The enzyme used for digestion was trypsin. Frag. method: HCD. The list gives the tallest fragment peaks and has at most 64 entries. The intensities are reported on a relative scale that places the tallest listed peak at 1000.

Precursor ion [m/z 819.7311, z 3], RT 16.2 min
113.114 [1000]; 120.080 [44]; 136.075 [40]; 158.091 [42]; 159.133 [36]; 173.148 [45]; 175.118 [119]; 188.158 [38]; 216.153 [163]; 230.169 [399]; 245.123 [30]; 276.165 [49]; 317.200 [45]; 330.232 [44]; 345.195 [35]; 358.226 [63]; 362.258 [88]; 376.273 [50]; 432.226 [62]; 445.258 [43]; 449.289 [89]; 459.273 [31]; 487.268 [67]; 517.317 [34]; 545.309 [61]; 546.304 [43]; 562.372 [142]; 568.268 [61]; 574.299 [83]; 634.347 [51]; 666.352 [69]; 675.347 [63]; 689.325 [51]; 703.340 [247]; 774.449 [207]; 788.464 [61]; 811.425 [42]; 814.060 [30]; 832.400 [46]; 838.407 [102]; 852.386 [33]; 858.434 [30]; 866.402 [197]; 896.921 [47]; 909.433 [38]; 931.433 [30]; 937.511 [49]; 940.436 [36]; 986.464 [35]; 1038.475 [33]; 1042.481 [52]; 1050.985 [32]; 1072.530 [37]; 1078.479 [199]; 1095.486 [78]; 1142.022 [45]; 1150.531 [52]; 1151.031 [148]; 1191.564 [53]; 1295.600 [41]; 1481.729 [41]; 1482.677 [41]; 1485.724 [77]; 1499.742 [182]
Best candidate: [+229.1629]-QEMGK[+229.1629]EEEENESFGLSR, 90%
Modified residues: a TMT 6/10/11-plex tag on the N-terminus and a TMT 6/10/11-plex tag on K5
Chemical formula: C97[13C]8H167N25[15N]2O38S
Calculated monoisotopic mass: 2456.1895 Da
Matched intensity: 18%
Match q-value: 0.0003
Order not shown by the fragments: M3-E8, N10-E11, S12-S16
Fragment ions: immonium F = 120.080 | y1-NH3 = 158.091 | y1 = 175.118 | cleaved tag = 230.169 | y2-NH3 = 245.123 | a1 = 330.232 | b1 = 358.226 | a2 = 459.273 | b2 = 487.268 | y6 = 666.352 | precursor-NH3 3+ = 814.060 | y8 = 909.433 | y9 = 1038.475